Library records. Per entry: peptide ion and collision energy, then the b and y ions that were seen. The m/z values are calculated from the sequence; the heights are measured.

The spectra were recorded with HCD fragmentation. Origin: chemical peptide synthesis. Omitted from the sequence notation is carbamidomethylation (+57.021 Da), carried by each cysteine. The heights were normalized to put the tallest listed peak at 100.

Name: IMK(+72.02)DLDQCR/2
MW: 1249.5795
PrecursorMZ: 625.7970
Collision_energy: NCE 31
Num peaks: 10
175.119 100 y1
245.132 98 b2
335.150 6 y2
445.248 87 b3
538.741 1 b8++
560.275 46 b4
569.255 1 y8++
691.319 3 y5
788.386 54 b6
916.444 39 b7

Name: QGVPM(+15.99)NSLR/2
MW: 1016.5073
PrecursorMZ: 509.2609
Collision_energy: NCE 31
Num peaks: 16
175.119 20 y1
186.087 33 b2
285.156 47 b3
288.203 3 y2
318.660 1 y5++
367.187 80 y6++
375.235 5 y3
416.721 1 y7++
445.232 10 y8++
489.278 11 y4
529.244 1 b5
636.313 9 y5
643.287 1 b6
733.366 100 y6
832.435 4 y7
889.456 6 y8

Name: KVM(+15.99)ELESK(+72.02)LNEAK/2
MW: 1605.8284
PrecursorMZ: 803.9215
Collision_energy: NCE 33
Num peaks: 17
147.113 100 y1
218.150 39 y2
228.171 15 b2
347.193 16 y3
461.235 30 y4
574.320 24 y5
690.340 10 y11++
695.350 15 b11++
746.375 13 b6
774.436 12 y6
861.468 36 y7
990.510 41 y8
1033.523 16 b8
1103.594 30 y9
1146.608 11 b9
1232.637 27 y10
1379.672 24 y11

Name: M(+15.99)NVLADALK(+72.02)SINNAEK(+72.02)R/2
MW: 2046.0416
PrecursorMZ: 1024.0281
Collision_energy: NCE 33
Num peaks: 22
175.119 17 y1
262.086 63 b2
361.154 100 b3
375.235 24 y2
474.238 11 b4
504.278 7 y3
545.275 5 b5
575.315 9 y4
660.302 5 b6
689.358 9 y5
731.339 6 b7
803.401 25 y6
844.423 3 b8
916.485 16 y7
1003.517 67 y8
1203.633 49 y9
1316.717 30 y10
1387.754 33 y11
1502.781 35 y12
1573.818 39 y13
1686.902 26 y14
1785.970 3 y15

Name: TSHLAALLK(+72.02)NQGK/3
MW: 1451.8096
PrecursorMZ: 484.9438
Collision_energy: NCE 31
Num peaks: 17
147.113 100 y1
189.087 8 b2
204.134 19 y2
326.146 9 b3
380.222 92 y6++
439.230 12 b4
446.236 40 y4
472.282 6 y8++
504.298 43 b9++
510.267 24 b5
581.304 54 b6
646.352 65 y5
676.388 4 y12++
694.388 86 b7
759.436 58 y6
807.472 12 b8
1007.588 1 b9

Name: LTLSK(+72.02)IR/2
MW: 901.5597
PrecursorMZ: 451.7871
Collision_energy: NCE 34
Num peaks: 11
175.119 35 y1
215.139 18 b2
288.179 2 y4++
288.203 2 y2
344.721 10 y5++
395.245 3 y6++
415.255 2 b4
575.351 72 y4
615.371 1 b5
688.435 100 y5
789.483 98 y6

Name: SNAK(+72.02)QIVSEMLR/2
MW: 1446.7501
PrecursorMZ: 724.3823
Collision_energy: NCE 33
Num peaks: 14
175.119 43 y1
202.082 20 b2
273.119 15 b3
288.203 100 y2
419.243 7 y3
473.235 9 b4
548.286 6 y4
635.318 35 y5
714.378 3 b6
734.387 42 y6
847.471 46 y7
975.529 65 y8
1175.645 16 y9
1246.682 12 y10

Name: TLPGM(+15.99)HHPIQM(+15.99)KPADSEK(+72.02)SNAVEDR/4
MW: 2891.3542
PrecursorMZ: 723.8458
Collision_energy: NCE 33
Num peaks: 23
175.119 55 y1
215.139 51 b2
290.146 31 y2
419.188 31 y3
518.257 47 y4
589.294 46 y5
703.337 52 y6
745.342 32 y13++
790.366 100 b7
790.369 100 y7
861.064 7 y22+++
887.419 7 b8
887.424 7 b16++
893.415 68 y23+++
990.485 35 y8
1052.004 27 b18++
1052.005 27 y18++
1119.528 12 y9
1120.534 20 y19++
1206.560 37 y10
1321.587 17 y11
1392.624 7 y12
1489.677 51 y13

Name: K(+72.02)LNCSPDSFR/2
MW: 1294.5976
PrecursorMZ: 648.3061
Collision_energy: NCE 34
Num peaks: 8
175.119 64 y1
314.207 56 b2
322.187 10 y2
409.219 91 y3
428.250 58 b3
524.246 10 y4
621.299 100 y5
708.331 91 y6

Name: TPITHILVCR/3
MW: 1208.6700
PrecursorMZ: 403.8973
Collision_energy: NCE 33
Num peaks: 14
175.119 90 y1
199.108 4 b2
312.192 4 b3
335.150 11 y2
399.226 22 y6++
434.218 47 y3
449.750 22 y7++
506.292 3 y8++
547.302 100 y4
550.298 3 b5
660.386 64 y5
797.445 20 y6
898.493 22 y7
1011.577 4 y8

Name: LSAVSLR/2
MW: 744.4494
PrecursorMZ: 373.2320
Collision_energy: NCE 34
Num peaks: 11
175.119 45 y1
201.123 20 b2
237.655 1 y4++
272.160 2 b3
288.203 7 y2
371.229 1 b4
375.235 28 y3
458.261 1 b5
474.303 26 y4
545.341 64 y5
632.373 100 y6

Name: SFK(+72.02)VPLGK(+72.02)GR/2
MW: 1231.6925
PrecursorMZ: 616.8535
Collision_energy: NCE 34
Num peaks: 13
175.119 8 y1
232.140 2 y2
235.108 2 b2
350.211 4 y6++
432.257 1 y3
435.224 41 b3
489.278 4 y4
534.292 2 b4
602.362 2 y5
699.415 100 y6
798.483 22 y7
801.451 1 b7
998.599 9 y8